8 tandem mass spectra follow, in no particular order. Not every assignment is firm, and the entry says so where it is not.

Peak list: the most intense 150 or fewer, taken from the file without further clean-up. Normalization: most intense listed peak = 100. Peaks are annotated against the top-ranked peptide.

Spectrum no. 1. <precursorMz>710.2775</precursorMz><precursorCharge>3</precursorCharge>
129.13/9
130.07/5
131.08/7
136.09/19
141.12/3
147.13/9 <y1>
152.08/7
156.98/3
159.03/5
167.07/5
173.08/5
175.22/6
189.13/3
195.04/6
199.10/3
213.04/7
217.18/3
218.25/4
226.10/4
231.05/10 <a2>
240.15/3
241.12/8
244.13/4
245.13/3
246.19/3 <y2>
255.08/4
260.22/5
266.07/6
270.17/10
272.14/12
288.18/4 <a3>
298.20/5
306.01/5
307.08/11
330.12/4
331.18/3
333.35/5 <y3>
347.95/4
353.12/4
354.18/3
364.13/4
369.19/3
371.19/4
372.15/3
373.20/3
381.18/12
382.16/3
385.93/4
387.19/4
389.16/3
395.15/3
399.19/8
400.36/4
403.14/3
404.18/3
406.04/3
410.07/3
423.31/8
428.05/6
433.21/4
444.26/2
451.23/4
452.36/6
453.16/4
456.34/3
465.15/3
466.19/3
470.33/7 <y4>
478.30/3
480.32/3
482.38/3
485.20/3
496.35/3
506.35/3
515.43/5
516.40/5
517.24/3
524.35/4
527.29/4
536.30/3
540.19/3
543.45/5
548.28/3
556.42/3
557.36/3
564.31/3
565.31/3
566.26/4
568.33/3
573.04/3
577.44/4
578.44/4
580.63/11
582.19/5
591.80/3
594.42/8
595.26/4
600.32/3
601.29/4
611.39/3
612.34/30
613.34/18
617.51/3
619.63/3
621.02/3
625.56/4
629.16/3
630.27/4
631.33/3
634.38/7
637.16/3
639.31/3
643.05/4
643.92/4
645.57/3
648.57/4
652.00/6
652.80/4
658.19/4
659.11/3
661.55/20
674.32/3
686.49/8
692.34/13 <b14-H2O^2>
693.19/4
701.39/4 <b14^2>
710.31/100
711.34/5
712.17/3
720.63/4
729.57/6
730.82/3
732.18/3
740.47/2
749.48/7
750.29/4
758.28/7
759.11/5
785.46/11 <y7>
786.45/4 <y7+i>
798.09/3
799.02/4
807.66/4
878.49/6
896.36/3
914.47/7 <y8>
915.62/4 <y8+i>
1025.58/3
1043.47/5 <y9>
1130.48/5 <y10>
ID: EEGTVGSGDS[+79.9663]SEEGEEHSVK
Match confidence: fairly confident, 85%
Alternative assignments: EEGTVGSGDSS[+79.9663]EEGEEHSVK - doubtful, 15%
Positional isomers that this scan does not fully resolve.

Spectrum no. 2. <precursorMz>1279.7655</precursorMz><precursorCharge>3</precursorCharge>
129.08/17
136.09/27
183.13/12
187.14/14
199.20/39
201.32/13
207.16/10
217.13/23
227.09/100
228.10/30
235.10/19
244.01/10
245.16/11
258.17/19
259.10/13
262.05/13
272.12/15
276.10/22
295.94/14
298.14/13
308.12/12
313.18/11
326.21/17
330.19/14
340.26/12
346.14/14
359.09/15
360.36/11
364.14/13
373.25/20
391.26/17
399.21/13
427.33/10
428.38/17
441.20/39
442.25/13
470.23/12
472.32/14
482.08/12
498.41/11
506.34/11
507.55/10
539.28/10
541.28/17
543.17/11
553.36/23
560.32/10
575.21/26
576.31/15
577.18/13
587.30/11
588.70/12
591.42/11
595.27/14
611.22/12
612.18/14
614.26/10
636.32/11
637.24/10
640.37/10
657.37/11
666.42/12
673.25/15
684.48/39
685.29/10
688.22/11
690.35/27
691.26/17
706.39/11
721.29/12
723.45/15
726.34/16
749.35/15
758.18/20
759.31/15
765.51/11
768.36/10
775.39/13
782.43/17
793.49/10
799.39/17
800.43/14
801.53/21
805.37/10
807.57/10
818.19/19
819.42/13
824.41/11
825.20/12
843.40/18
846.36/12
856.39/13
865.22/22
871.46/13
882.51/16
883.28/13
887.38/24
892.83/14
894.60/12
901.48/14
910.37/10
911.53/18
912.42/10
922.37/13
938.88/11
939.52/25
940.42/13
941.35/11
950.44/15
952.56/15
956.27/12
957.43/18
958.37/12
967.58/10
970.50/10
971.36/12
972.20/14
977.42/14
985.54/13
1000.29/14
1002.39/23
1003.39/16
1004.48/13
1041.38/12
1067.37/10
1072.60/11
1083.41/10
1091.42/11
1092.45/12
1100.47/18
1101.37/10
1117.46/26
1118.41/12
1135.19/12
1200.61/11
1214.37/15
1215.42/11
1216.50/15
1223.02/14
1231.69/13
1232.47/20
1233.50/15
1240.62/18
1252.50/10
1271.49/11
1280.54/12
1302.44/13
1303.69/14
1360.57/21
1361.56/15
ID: not identified

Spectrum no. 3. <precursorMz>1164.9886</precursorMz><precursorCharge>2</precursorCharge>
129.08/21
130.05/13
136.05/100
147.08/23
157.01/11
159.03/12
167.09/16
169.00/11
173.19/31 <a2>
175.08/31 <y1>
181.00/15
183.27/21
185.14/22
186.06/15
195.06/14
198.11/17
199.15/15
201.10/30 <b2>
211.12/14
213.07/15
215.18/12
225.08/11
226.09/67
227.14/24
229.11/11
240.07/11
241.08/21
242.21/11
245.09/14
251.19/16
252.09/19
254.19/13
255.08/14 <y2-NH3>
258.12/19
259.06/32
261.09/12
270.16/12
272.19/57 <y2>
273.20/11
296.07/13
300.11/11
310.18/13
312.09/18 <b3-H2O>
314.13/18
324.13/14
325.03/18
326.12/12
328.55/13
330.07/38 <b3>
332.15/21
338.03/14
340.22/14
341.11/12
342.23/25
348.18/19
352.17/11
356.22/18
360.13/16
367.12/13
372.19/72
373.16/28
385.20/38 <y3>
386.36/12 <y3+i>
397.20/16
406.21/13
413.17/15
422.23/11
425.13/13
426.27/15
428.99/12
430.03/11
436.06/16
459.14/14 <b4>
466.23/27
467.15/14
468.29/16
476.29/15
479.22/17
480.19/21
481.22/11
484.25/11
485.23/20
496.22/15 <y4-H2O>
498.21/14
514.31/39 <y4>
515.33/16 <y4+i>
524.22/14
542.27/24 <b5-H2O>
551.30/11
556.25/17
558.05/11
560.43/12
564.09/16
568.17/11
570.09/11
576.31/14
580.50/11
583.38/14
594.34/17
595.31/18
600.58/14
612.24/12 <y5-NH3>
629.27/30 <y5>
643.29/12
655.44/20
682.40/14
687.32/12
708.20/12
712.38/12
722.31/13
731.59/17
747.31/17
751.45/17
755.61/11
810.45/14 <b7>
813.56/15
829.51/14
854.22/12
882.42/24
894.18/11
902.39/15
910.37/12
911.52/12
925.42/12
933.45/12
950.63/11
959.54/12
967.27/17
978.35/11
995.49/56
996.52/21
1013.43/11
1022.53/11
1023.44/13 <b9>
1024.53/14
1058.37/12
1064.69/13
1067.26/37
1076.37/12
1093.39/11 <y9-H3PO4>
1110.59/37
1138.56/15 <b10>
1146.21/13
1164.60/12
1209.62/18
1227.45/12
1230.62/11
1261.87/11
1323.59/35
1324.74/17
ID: SLEETLHNVDLS[+79.9663]S[+79.9663]DDELPR
Match confidence: confident, 99%

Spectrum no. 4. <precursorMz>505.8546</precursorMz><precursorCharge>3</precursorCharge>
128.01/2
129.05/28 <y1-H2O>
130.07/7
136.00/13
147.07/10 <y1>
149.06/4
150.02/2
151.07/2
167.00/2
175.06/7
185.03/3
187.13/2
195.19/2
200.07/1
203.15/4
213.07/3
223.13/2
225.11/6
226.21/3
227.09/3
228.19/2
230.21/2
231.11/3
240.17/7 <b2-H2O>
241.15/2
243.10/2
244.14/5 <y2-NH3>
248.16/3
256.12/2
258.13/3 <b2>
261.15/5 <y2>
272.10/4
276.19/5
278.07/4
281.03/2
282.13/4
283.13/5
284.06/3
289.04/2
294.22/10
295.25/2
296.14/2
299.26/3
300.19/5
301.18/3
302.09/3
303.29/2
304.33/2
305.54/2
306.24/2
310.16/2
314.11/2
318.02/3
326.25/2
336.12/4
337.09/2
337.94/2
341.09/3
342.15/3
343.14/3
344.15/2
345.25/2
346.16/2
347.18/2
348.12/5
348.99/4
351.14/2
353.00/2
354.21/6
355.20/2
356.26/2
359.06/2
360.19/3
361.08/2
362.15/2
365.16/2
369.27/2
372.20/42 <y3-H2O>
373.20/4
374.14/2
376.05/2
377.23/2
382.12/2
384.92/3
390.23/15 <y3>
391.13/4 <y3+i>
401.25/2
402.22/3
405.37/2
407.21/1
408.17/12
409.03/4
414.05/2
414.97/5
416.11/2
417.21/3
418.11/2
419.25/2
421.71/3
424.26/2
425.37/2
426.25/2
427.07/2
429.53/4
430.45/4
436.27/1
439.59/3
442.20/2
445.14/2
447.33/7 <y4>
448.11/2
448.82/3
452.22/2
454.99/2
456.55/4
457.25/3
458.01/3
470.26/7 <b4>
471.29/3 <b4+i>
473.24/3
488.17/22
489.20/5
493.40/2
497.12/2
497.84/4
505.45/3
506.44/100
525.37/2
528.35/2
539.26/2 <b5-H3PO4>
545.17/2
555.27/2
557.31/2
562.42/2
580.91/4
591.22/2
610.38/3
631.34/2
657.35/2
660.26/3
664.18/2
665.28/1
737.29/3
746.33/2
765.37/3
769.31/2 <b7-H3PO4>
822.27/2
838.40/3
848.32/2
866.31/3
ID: EKPDS[+79.9663]DDSDGENK
Match confidence: tentative, 60%
Alternative assignments: EKPDSDDS[+79.9663]DGENK - tentative, 40%
Positional isomers that this scan does not fully resolve.

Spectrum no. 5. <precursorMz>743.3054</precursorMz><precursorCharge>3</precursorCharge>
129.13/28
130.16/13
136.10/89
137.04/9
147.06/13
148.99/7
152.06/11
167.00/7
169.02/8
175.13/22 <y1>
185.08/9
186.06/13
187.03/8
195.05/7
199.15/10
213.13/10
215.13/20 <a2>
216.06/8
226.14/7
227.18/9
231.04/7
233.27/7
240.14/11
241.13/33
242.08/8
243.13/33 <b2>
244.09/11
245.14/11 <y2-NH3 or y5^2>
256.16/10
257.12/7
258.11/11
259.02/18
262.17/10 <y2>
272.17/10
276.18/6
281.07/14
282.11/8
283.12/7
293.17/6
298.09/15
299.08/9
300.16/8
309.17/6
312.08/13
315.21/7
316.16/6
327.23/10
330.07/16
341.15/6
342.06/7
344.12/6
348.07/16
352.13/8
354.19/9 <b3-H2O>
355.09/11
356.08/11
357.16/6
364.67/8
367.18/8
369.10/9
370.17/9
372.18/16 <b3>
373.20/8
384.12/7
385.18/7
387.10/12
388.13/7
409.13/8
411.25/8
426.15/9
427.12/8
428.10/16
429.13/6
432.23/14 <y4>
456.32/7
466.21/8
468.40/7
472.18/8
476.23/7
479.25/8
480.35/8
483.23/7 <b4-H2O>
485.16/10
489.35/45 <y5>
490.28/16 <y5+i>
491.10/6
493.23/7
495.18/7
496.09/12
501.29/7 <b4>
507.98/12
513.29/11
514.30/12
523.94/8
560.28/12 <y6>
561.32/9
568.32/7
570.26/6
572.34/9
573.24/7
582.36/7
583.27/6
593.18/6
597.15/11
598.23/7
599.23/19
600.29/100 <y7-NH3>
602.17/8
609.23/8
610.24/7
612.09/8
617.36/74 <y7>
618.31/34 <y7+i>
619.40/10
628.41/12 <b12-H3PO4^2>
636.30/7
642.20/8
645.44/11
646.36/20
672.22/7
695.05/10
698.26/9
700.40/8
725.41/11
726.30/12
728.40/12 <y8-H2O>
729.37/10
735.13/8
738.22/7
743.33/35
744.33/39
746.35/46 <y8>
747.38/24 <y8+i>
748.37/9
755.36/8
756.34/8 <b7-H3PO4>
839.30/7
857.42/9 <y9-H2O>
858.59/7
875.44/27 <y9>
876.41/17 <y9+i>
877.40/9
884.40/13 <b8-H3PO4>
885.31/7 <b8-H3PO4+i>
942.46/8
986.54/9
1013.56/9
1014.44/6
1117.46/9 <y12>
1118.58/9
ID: IEEEGS[+79.9663]EQEGGQEEGAGGLSR
Match confidence: confident, 99%

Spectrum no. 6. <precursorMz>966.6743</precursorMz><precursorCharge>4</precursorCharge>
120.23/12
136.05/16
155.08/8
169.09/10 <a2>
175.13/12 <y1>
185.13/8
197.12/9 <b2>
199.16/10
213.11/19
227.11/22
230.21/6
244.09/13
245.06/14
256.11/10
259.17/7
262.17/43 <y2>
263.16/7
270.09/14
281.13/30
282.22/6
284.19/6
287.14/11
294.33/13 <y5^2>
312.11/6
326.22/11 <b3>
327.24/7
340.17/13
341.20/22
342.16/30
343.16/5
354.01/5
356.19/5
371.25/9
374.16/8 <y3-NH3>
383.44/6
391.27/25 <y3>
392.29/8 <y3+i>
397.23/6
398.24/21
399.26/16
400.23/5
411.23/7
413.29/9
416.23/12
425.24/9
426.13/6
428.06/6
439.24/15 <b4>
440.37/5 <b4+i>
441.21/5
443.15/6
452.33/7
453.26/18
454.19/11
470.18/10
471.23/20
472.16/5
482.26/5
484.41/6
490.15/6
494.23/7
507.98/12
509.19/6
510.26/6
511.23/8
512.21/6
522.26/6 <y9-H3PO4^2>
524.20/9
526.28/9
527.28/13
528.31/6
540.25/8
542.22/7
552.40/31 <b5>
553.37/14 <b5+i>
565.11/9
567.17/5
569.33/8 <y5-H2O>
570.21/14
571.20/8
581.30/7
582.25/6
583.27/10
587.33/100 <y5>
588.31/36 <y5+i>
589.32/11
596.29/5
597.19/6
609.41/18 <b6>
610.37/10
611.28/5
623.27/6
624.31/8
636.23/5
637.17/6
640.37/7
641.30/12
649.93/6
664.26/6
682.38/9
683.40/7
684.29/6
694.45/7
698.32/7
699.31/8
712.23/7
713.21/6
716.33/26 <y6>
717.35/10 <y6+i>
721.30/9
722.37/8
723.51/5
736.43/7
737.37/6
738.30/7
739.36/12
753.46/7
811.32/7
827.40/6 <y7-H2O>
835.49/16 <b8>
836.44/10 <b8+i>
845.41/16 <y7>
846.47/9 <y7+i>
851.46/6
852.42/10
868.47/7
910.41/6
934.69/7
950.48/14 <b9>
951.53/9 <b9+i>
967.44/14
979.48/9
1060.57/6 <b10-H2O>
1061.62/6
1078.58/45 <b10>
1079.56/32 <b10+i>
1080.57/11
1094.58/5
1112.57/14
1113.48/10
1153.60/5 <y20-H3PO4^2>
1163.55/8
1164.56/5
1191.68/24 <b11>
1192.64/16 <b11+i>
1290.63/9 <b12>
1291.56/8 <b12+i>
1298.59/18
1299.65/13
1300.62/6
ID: VPELLGPEDQLVLGPDQPEDEVGES[+79.9663]S[+79.9663]EEEPVESR
Match confidence: confident, 99%

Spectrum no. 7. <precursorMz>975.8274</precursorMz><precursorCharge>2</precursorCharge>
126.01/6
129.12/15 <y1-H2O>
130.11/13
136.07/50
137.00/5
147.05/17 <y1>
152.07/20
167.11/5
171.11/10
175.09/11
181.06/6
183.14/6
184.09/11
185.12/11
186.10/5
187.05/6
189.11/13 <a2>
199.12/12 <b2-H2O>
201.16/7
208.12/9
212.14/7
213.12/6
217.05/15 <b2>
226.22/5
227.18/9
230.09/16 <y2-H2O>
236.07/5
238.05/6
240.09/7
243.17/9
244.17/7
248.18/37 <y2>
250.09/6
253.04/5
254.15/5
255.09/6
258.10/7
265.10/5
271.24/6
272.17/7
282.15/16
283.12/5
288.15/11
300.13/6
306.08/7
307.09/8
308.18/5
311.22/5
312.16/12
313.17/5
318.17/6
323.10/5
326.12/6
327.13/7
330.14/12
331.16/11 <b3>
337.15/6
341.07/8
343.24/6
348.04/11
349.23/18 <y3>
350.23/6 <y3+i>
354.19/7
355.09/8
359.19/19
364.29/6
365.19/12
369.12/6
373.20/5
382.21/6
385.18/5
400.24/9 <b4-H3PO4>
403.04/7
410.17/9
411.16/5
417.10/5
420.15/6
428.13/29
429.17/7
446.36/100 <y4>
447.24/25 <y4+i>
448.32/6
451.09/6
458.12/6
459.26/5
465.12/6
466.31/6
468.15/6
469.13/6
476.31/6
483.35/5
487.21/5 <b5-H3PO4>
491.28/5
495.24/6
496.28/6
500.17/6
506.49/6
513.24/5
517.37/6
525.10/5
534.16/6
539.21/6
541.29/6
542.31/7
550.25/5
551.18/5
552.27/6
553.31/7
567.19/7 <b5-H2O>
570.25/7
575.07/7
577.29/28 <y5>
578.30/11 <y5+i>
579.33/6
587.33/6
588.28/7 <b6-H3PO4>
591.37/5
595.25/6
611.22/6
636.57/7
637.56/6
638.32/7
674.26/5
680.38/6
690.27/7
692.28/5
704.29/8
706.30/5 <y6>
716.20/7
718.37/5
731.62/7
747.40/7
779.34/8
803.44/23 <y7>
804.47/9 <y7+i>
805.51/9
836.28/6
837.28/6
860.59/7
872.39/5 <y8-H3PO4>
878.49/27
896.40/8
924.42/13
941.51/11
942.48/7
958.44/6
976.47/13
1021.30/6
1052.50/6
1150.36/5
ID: SENS[+79.9663]STQS[+79.9663]S[+79.9663]PEMPTTK
Match confidence: doubtful, 35%
Alternative assignments: SENSS[+79.9663]TQS[+79.9663]S[+79.9663]PEMPTTK - doubtful, 35%; SENSST[+79.9663]QS[+79.9663]S[+79.9663]PEMPTTK - doubtful, 10%; SENS[+79.9663]S[+79.9663]TQSS[+79.9663]PEMPTTK - doubtful, 5%
Positional isomers that this scan does not fully resolve.

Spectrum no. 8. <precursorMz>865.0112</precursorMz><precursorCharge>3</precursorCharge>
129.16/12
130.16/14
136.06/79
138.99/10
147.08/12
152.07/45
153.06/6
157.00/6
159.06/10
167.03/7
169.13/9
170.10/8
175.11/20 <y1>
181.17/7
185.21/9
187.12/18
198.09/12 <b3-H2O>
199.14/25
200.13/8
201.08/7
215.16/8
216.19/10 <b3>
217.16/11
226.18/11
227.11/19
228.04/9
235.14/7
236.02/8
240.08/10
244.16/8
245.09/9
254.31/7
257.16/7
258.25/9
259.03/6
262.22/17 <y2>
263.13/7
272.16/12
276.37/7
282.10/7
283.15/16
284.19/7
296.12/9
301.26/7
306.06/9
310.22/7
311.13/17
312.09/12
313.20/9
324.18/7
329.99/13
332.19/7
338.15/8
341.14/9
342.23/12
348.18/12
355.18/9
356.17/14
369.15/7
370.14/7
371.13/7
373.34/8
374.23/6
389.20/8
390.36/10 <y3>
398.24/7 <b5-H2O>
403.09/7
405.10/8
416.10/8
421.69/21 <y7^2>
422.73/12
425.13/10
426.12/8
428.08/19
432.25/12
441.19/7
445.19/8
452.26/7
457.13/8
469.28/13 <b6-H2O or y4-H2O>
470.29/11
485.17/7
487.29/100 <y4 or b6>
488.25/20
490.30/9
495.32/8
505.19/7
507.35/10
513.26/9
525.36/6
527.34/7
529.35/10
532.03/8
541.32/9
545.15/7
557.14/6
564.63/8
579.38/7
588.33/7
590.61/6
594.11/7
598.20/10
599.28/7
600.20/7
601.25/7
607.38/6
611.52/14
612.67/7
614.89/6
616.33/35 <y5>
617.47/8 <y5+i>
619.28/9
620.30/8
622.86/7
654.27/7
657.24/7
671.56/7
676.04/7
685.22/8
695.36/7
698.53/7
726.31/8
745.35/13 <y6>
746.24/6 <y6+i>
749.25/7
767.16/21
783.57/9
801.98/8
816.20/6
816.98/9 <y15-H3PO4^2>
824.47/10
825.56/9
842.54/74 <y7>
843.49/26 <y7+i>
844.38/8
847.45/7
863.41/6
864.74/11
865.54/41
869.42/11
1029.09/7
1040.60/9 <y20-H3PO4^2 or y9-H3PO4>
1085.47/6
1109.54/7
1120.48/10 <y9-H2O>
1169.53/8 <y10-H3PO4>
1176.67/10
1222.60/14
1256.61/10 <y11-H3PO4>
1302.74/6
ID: GGTISAFDGGSDSSSES[+79.9663]EPEEPQSR
Match confidence: leaning, 75%
Alternative assignments: GGTISAFDGGSDSSS[+79.9663]ESEPEEPQSR - doubtful, 10%
Positional isomers that this scan does not fully resolve.

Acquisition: Source species: Mus musculus. The spectra were recorded on Orbitrap Fusion Lumos. Fragment m/z values are accurate only to about 0.5.